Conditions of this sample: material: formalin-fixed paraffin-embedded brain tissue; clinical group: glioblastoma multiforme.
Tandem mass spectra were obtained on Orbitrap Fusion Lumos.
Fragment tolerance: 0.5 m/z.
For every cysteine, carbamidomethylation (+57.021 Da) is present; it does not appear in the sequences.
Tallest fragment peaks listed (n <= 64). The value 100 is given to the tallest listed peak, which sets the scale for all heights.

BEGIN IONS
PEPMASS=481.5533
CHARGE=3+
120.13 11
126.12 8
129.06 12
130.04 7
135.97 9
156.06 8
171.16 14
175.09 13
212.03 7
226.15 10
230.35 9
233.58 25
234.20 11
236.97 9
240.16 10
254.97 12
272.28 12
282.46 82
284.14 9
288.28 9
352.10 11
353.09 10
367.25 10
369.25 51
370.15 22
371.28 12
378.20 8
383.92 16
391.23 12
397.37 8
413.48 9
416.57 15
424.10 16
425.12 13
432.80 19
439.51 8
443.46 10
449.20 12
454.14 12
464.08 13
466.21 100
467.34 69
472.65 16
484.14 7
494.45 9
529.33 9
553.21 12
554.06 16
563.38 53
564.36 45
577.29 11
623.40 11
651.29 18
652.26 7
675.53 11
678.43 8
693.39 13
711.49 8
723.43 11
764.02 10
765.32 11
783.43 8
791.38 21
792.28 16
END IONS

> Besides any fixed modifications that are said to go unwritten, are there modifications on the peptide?
Yes, as follows: phosphorylation on S3.

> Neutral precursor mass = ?
First m/z − 1.00728, then × 3: 1441.638 Da.

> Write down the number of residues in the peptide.
13 residues long.

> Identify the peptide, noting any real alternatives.
APS(ph)WEASAPPPPR
Confidence: 95%

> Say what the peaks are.
175.09 (y1), 272.28 (y2), 282.46 (y5++), 369.25 (y3), 466.21 (y4), 553.21 (b5-H3PO4), 563.38 (y5), 651.29 (b5), 652.26 (b5 isotope)

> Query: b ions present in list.
b5.

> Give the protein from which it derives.
G protein-regulated inducer of neurite outgrowth 1 (GPRIN1, Q7Z2K8), residues 797 to 809.

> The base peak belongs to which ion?
The identity of the m/z 466.21 peak is y4: the last 4 residues (PPPR), charge 1+.

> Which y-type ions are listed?
y1, y2, y3, y4 and y5.